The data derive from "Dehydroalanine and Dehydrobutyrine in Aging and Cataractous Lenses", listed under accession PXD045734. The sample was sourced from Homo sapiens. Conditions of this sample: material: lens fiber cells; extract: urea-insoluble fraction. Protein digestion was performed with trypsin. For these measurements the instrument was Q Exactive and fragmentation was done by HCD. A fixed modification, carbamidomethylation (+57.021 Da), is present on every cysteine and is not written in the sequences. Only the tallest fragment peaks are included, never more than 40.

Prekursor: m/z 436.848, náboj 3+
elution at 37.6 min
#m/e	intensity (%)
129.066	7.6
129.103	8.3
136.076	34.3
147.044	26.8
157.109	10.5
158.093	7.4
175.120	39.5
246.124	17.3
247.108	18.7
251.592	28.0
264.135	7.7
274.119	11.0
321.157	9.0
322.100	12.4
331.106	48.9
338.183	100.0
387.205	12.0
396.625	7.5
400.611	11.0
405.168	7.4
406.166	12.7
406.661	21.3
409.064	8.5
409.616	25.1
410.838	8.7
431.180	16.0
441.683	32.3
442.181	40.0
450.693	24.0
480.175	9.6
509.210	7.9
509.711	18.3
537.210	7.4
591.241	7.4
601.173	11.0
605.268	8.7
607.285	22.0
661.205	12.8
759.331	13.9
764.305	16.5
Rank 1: QYLLMPGDYR with an iron(III) ion in place of three protons (+52.911 Da); the site is not settled - possible, 40%; alternatively none of these - possible, 60%
Fragment matches:
136.076  Imm-Y
157.109  y1-H2O
158.093  y1-NH3
175.120  y1
264.135  a2
274.119  b2-H2O
321.157  y2-NH3
338.183  y2
387.205  b3-H2O
509.210  y8++